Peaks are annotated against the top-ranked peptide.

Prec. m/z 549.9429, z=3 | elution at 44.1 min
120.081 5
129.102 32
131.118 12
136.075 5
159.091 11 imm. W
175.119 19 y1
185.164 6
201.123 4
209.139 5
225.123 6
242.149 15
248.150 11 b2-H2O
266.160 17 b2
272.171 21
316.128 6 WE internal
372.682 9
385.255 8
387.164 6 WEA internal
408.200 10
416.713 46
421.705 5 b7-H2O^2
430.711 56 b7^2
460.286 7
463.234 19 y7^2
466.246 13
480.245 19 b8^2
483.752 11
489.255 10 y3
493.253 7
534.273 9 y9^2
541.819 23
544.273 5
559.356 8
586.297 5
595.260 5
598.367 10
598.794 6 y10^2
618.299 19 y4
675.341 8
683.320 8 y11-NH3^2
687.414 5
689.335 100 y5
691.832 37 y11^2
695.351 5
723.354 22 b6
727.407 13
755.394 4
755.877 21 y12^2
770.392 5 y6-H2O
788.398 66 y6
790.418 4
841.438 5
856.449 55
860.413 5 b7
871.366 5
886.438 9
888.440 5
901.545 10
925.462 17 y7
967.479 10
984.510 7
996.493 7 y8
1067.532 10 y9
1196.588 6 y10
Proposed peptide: HKWEAAHVAEQWR
Match confidence: secure
PTMs: none | Share of listed intensity explained: 55% | Bonds covered: 11 of 12 | Order not shown by the fragments: Q11-W12

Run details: Sample source (organism): Homo sapiens. Sample conditions: material: lung tissue; clinical group: lung adenocarcinoma tumor; method: nanoLC-MS/MS, Q Exactive Plus, data-dependent, label-free. Fragmentation = HCD.